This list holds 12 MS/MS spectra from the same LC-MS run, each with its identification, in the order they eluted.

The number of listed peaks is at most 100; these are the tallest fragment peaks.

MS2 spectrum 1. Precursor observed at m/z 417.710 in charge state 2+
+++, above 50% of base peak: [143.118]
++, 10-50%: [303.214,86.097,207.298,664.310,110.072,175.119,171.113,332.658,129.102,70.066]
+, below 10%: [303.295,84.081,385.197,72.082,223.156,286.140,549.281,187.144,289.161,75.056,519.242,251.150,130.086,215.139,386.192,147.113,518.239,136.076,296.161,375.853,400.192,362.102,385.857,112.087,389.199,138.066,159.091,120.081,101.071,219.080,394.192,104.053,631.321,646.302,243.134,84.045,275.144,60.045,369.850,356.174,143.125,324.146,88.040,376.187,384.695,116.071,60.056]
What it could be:
1. GIDMDKR 85%
Peak labels: 175.119 y1 +R | 303.214 y2 +K | 549.281 y4 +MD | 275.144 y4++ | 664.310 y5 +D | 332.658 y5++ | 389.199 y6++ +I | 171.113 b2 +GI | 286.140 b3 +D | 646.302 y5-H2O | 324.146 y5-NH3++ | 143.118 a2 | 362.102 DMD internal | 84.081 K-NH3 immonium | 86.097 L/I immonium | 88.040 D immonium | 104.053 M immonium | 112.087 R-NH3 immonium

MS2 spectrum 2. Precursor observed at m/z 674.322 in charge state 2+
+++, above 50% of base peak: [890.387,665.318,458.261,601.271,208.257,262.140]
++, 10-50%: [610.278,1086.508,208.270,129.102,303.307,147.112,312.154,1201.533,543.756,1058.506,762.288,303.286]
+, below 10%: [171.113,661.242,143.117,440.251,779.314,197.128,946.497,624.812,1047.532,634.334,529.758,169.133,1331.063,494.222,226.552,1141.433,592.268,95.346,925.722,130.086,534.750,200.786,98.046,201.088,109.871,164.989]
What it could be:
1. RPC(+45.99)EETKPVDK 99%
Peak labels: 147.112 y1 +K | 262.140 y2 +D | 458.261 y4 +PV | 661.242 b5 | 762.288 b6 +T | 890.387 b7 +K | 494.222 b8++ +P | 1086.508 b9 +V | 543.756 b9++ | 1201.533 b10 +D | 601.271 b10++ | 129.102 y1-H2O | 130.086 y1-NH3 | 440.251 y4-H2O | 534.750 b9-H2O++ | 592.268 b10-H2O++ | 1058.506 a9 | 665.318 p-H2O++ | 169.133 PV-CO internal | 197.128 PV internal | 312.154 PVD internal

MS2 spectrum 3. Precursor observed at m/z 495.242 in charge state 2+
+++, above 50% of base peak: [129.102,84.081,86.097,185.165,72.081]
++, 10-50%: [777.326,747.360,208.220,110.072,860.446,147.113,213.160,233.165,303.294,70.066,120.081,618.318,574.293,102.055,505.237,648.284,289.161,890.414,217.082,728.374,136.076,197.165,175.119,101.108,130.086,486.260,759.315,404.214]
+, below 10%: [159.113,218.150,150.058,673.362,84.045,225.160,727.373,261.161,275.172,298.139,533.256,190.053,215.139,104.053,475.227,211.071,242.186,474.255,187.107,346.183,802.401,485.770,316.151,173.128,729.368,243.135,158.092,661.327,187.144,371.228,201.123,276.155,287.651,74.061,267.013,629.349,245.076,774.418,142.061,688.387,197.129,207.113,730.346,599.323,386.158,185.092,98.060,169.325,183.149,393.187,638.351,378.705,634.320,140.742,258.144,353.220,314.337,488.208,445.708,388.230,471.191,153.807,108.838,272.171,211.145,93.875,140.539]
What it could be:
1. VLEDEEGAK 99%
Peak labels: 147.113 y1 +K | 218.150 y2 +A | 275.172 y3 +G | 404.214 y4 +E | 533.256 y5 +E | 648.284 y6 +D | 777.326 y7 +E | 890.414 y8 +L | 445.708 y8++ | 213.160 b2 +VL | 129.102 y1-H2O | 130.086 y1-NH3 | 201.123 y2-NH3 | 258.144 y3-NH3 | 759.315 y7-H2O | 185.165 a2 | 72.081 V immonium | 84.045 E-H2O immonium | 84.081 K-NH3 immonium | 86.097 L/I immonium | 101.108 K immonium | 102.055 E immonium

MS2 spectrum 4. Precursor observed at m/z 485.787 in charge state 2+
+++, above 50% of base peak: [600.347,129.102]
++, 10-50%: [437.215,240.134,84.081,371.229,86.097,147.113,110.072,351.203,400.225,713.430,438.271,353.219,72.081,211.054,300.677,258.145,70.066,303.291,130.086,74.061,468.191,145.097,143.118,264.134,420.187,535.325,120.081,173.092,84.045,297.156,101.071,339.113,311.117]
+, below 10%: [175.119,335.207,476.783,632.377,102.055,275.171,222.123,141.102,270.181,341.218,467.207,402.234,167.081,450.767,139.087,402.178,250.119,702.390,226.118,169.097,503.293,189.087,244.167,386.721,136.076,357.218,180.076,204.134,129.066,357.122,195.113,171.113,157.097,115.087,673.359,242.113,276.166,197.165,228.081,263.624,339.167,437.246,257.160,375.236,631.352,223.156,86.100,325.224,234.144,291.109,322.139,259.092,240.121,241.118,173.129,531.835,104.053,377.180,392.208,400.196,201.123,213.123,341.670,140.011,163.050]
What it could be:
1. EKLPQVTR 99%
Peak labels: 175.119 y1 +R | 276.166 y2 +T | 375.236 y3 +V | 503.293 y4 +Q | 600.347 y5 +P | 300.677 y5++ | 713.430 y6 +L | 357.218 y6++ | 258.145 b2 +EK | 371.229 b3 +L | 240.134 b2-H2O | 241.118 b2-NH3 | 353.219 b3-H2O | 102.055 a1 | 476.783 p-H2O++ | 438.271 LPQV internal | 70.066 P immonium | 72.081 V immonium | 74.061 T immonium | 84.045 E-H2O immonium | 84.081 K-NH3 immonium | 86.097 L/I immonium | 101.071 Q immonium

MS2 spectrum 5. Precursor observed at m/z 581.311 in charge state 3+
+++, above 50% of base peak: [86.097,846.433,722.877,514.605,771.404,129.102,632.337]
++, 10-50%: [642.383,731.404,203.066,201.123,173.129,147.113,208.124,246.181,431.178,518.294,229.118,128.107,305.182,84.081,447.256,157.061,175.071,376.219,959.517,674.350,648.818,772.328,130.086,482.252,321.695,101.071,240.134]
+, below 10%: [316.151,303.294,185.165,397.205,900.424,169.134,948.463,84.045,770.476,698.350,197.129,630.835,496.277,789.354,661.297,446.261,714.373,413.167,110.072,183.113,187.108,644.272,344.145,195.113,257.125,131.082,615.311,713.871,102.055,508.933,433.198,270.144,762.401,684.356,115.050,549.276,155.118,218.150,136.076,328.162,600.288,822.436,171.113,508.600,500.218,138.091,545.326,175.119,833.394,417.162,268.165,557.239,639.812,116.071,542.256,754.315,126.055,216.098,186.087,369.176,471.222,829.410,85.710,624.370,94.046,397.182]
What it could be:
1. VTPPSSMGSQKPVAEVK 99%
Peak labels: 147.113 y1 +K | 246.181 y2 +V | 446.261 y4 +AE | 545.326 y5 +V | 642.383 y6 +P | 321.695 y6++ | 770.476 y7 +K | 630.835 y12++ | 674.350 y13++ +S | 722.877 y14++ +P | 482.252 y14+++ | 771.404 y15++ +P | 514.605 y15+++ | 201.123 b2 +VT | 684.356 b14++ | 129.102 y1-H2O | 130.086 y1-NH3 | 624.370 y6-H2O | 713.871 y14-H2O++ | 762.401 y15-H2O++ | 183.113 b2-H2O | 542.256 b11-NH3++ | 173.129 a2 | 268.165 PVA internal | 369.176 PPSS internal | 397.205 PVAE internal | 496.277 PVAEV internal | 500.218 PPSSM internal | 557.239 PPSSMG internal | 84.045 E-H2O immonium | 84.081 K-NH3 immonium | 101.071 Q immonium | 102.055 E immonium | 714.373 y14-H2O++ iso1
Looks chimeric with: SDIDVNAAASAK [z=2] - 203.066 b2 | 218.150 y2 | 305.182 y3 | 316.151 b3 | 376.219 y4 | 431.178 b4 | 447.256 y5 | 518.294 y6 | 632.337 y7 | 731.404 y8 | 846.433 y9 | 959.517 y10

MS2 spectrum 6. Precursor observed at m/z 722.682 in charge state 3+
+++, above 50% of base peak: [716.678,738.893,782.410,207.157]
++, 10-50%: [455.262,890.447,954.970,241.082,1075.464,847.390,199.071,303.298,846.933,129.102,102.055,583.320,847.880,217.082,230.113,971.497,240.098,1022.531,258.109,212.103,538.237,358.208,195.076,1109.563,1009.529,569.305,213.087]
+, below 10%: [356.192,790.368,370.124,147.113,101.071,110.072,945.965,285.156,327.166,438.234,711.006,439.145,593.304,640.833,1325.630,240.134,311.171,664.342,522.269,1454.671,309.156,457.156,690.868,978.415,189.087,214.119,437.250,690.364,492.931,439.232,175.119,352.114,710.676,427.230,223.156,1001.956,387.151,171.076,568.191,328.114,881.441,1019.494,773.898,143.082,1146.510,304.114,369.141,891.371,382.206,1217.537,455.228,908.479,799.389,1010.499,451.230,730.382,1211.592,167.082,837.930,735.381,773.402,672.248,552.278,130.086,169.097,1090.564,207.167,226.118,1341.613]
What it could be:
1. QEESESPVDRPLTENPPNK 99%
Peak labels: 147.113 y1 +K | 358.208 y3 +PN | 455.262 y4 +P | 569.305 y5 +N | 285.156 y5++ | 799.389 y7 +TE | 1009.529 y9 +PL | 583.320 y10++ +R | 640.833 y11++ +D | 690.364 y12++ +V | 738.893 y13++ +P | 782.410 y14++ +S | 846.933 y15++ +E | 890.447 y16++ +S | 954.970 y17++ +E | 1019.494 y18++ +E | 258.109 b2 +QE | 387.151 b3 +E | 129.102 y1-H2O | 130.086 y1-NH3 | 437.250 y4-H2O | 438.234 y4-NH3 | 552.278 y5-NH3 | 730.382 y13-NH3++ | 773.402 y14-H2O++ | 773.898 y14-NH3++ | 837.930 y15-H2O++ | 881.441 y16-H2O++ | 945.965 y17-H2O++ | 240.098 b2-H2O | 241.082 b2-NH3 | 369.141 b3-H2O | 370.124 b3-NH3 | 457.156 b4-NH3 | 672.248 b6-H2O | 790.368 b14-H2O++ | 847.390 b15-H2O++ | 847.880 b15-NH3++ | 1001.956 b18-NH3++ | 101.071 a1 | 230.113 a2 | 716.678 p-H2O+++ | 189.087 ES-CO internal | 199.071 ES-H2O internal | 212.103 NP internal | 217.082 ES internal | 304.114 SES internal | 309.156 NPP internal | 102.055 E immonium

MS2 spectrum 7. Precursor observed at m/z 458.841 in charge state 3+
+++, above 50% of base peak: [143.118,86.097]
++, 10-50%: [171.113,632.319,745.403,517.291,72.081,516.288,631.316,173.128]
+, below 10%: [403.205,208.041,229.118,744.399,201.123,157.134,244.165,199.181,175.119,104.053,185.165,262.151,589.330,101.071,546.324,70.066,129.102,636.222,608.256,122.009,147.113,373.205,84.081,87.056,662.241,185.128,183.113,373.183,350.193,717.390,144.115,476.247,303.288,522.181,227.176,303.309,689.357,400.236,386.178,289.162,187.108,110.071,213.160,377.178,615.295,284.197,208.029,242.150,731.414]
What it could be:
1. RSEC(+45.99)NMC(+45.99)NTPK 90%
Peak labels: 147.113 y1 +K | 244.165 y2 +P | 608.256 y5 +C(+45.99)NT | 373.183 b3 +RSE | 522.181 b4 +C(+45.99) | 636.222 b5 +N | 129.102 y1-H2O | 70.066 P immonium | 84.081 K-NH3 immonium | 87.056 N immonium | 104.053 M immonium

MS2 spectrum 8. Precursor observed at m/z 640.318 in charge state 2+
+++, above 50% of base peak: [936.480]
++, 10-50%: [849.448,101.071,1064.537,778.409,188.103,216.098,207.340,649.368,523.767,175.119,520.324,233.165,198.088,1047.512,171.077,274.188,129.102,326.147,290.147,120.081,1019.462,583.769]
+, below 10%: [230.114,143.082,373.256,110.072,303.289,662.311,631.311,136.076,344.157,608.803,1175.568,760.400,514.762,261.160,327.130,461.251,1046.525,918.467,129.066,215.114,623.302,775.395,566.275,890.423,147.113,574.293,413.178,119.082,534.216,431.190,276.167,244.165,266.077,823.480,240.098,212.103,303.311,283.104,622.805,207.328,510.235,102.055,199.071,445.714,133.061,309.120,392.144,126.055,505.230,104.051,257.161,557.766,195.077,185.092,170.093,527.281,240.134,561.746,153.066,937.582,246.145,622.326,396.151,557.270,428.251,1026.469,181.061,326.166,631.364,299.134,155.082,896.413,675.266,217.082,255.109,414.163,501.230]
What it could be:
1. LFEDLKEDDR 90%
Peak labels: 175.119 y1 +R | 290.147 y2 +D | 534.216 y4 +ED | 662.311 y5 +K | 775.395 y6 +L | 890.423 y7 +D | 445.714 y7++ | 1019.462 y8 +E | 510.235 y8++ | 583.769 y9++ +F | 261.160 b2 +LF | 505.230 b4 +ED | 501.230 y8-H2O++ | 233.165 a2 | 631.311 p-H2O++ | 102.055 E immonium | 120.081 F immonium

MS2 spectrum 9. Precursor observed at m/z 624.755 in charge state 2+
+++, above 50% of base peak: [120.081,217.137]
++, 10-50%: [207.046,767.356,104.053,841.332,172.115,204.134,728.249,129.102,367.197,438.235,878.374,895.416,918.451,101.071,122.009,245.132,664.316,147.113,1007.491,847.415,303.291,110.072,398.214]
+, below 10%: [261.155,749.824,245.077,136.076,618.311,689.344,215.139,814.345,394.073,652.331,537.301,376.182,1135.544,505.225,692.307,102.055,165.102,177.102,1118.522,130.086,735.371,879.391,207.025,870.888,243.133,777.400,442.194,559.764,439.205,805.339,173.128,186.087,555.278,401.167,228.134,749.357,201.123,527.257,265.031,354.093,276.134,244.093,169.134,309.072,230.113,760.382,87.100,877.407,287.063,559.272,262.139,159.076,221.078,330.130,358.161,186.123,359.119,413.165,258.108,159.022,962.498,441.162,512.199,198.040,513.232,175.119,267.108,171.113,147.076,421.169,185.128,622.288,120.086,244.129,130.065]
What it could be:
1. C(+45.99)GFQDDVAYGK 99%
Peak labels: 147.113 y1 +K | 204.134 y2 +G | 367.197 y3 +Y | 438.235 y4 +A | 537.301 y5 +V | 652.331 y6 +D | 767.356 y7 +D | 895.416 y8 +Q | 207.025 b2 +C(+45.99)G | 354.093 b3 +F | 129.102 y1-H2O | 130.086 y1-NH3 | 186.123 y2-H2O | 877.407 y8-H2O | 439.205 y8-H2O++ | 513.232 y9-NH3++ | 122.009 a1 | 330.130 DDV internal | 359.119 QDD internal | 401.167 DDVA internal | 101.071 Q immonium | 120.081 F immonium | 136.076 Y immonium

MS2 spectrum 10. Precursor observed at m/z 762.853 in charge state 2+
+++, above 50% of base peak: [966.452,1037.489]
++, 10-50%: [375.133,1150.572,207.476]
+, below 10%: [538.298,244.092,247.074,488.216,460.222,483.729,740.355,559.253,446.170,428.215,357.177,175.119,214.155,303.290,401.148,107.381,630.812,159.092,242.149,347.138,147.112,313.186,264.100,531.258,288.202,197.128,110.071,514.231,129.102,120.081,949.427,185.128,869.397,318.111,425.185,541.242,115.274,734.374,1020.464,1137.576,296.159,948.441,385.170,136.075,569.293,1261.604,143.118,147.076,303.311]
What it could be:
1. MDQIAPESDYSLR 99%
Peak labels: 175.119 y1 +R | 288.202 y2 +L | 538.298 y4 +YS | 740.355 y6 +SD | 869.397 y7 +E | 966.452 y8 +P | 483.729 y8++ | 1037.489 y9 +A | 1150.572 y10 +I | 247.074 b2 +MD | 375.133 b3 +Q | 488.216 b4 +I | 559.253 b5 +A | 948.441 y8-H2O | 949.427 y8-NH3 | 1020.464 y9-NH3 | 1261.604 y11-NH3 | 630.812 y11-H2O++ | 541.242 b5-H2O | 347.138 a3 | 460.222 a4 | 531.258 a5 | 185.128 IA internal | 214.155 QI-CO internal | 242.149 QI internal | 244.092 DQ internal | 313.186 QIA internal | 357.177 DQI internal | 385.170 APES internal | 428.215 DQIA internal | 136.075 Y immonium

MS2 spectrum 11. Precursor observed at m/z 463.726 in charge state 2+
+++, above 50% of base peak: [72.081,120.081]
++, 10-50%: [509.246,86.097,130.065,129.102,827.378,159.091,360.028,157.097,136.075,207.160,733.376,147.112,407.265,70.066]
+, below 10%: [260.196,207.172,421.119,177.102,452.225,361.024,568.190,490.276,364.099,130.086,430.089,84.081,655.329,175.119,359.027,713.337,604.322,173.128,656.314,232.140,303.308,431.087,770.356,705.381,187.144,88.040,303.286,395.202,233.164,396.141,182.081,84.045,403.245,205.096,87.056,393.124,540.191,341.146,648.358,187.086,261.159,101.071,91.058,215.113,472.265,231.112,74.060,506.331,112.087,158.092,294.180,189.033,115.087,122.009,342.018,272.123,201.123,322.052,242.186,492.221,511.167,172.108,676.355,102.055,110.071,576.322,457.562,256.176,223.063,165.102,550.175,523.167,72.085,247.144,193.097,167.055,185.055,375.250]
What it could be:
1. VGDC(+45.99)VFIK 99%
Peak labels: 147.112 y1 +K | 260.196 y2 +I | 407.265 y3 +F | 506.331 y4 +V | 655.329 y5 +C(+45.99) | 770.356 y6 +D | 827.378 y7 +G | 157.097 b2 +VG | 272.123 b3 +D | 421.119 b4 +C(+45.99) | 130.086 y1-NH3 | 242.186 y2-H2O | 129.102 a2 | 393.124 a4 | 233.164 FI-CO internal | 247.144 VF internal | 261.159 FI internal | 322.052 GDC(+45.99) internal | 364.099 DC(+45.99)V internal | 396.141 C(+45.99)VF internal | 511.167 DC(+45.99)VF internal | 72.081 V immonium | 84.081 K-NH3 immonium | 86.097 L/I immonium | 88.040 D immonium | 120.081 F immonium

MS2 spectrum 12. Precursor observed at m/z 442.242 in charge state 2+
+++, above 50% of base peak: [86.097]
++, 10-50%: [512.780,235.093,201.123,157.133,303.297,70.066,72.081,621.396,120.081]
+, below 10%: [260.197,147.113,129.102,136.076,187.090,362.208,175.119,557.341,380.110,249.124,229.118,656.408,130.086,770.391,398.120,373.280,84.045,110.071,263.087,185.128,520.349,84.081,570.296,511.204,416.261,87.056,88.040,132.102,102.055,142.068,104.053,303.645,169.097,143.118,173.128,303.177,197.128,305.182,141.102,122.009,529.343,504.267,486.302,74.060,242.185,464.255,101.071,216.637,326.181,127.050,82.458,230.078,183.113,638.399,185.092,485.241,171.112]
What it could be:
1. LC(+45.99)TFILK 99%
Peak labels: 147.113 y1 +K | 260.197 y2 +L | 373.280 y3 +I | 520.349 y4 +F | 621.396 y5 +T | 770.391 y6 +C(+45.99) | 263.087 b2 +LC(+45.99) | 511.204 b4 +TF | 129.102 y1-H2O | 130.086 y1-NH3 | 242.185 y2-H2O | 235.093 a2 | 249.124 TF internal | 362.208 TFI internal | 380.110 C(+45.99)TF-H2O internal | 398.120 C(+45.99)TF internal | 74.060 T immonium | 84.081 K-NH3 immonium | 86.097 L/I immonium | 120.081 F immonium

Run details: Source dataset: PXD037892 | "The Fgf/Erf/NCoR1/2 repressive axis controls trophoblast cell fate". Biological source: Mus musculus. The sample: strain: TSGFP trophoblast stem cell line; material: trophoblast stem cells; genotype: Tbl1x-3xFlag overexpression; treatment: PD0325901; dose: 3 µM; extract: anti-FLAG co-immunoprecipitation of nuclear extract, on-bead digest; method: Q Exactive HF. The proteins were cleaved with trypsin. Fragment ions were generated by HCD.